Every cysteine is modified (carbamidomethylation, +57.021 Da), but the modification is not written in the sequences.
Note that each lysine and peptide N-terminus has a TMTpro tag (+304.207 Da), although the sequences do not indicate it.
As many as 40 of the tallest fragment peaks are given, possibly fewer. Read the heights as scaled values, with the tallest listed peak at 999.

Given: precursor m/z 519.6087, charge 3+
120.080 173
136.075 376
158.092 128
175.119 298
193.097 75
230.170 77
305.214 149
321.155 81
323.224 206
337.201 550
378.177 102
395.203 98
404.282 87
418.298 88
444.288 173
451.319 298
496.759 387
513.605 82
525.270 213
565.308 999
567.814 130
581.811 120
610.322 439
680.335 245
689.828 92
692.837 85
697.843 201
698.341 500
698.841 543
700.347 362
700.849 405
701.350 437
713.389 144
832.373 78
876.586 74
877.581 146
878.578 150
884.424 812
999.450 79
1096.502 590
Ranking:
1. RPDGFDGLGYR [99%]
Modifications: only the fixed ones; Molecular formula: C63[13C]7H106N18[15N]2O20; Theoretical neutral mass: 1555.8068 Da; Matched intensity: 59%; Backbone bonds with an ion: 9 of 10; Species: Homo sapiens; Observed mass: 1555.804 Da
Labelled peaks:
ion	m/z
immonium F	120.08
immonium Y	136.08
y1-NH3	158.09
y1	175.12
tag ion	305.21
y2-NH3	321.16
b3++	337.20
y3-NH3	378.18
y3	395.20
b6++	496.76
p-H2O+++	513.61
b7++	525.27
y5	565.31
b8++	581.81
b9++	610.32
y6	680.34
b4-NH3	713.39
y8	884.42
y9	999.45
y10	1096.50

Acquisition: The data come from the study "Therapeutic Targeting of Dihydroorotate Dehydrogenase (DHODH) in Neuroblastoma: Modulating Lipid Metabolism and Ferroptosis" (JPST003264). Organism: Homo sapiens. Conditions of this sample: strain: SK-N-BE(2)C; material: cells; medium: DMEM with 10% fetal bovine serum; mixed conditions: Regorafenib vs DMSO vehicle, DHODH shRNA knockdown vs LacZ control; fraction: fraction 7. For digestion, trypsin was used. Tandem mass spectra were obtained on Orbitrap Fusion Lumos by means of HCD fragmentation.